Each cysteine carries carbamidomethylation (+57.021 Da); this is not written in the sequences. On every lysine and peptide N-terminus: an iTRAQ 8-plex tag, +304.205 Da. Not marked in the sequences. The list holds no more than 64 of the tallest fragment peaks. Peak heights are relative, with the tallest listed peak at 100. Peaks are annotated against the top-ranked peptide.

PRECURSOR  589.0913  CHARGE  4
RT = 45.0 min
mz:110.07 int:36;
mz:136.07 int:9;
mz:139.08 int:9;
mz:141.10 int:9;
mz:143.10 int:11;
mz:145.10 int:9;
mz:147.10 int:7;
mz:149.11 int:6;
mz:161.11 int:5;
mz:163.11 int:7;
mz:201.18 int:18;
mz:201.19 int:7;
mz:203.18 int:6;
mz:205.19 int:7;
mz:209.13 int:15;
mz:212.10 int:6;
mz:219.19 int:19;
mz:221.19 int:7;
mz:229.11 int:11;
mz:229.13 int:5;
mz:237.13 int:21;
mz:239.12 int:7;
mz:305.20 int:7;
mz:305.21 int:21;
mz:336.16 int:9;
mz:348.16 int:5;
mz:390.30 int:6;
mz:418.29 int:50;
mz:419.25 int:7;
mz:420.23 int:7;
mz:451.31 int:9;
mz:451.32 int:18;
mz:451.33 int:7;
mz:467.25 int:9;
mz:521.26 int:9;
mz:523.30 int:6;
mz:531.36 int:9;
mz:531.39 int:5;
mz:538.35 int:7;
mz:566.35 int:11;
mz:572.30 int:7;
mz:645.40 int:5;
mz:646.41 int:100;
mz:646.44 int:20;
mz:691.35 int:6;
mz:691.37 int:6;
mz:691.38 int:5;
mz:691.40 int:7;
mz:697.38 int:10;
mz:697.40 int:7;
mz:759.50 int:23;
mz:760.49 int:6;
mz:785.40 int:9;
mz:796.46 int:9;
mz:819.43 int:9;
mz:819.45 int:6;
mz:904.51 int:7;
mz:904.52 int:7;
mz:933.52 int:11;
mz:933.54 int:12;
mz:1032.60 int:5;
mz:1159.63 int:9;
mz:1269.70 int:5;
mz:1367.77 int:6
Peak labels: 451.32 (y(1) +K); 566.35 (y(2) +D); 697.38 (y(3) +M); 796.46 (y(4) +V); 933.52 (y(5) +H); 467.25 (y(5) 2+); 1032.60 (y(6) +V); 1367.77 (y(9) +PTH); 418.29 (b(1) +I); 531.39 (b(2) +L); 646.41 (b(3) +D); 759.50 (b(4) +L); 390.30 (a(1))
Interpretation: ILDLLNPTHVHVMDK
Assignment confidence: near certain
PTMs: only the fixed ones | Calculated mass: 2352.3449 Da | Precursor error: -3.7 ppm | Share of listed intensity explained: 36% | Bonds covered: 11 of 14

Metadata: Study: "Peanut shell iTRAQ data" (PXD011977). The sample derives from Arachis hypogaea. The sample: run type: fraction series; material: shell; extract: high-pH reversed-phase peptide fraction; itraq channels: mixed treatment conditions. Digestion was done with trypsin. The data come from TripleTOF 5600.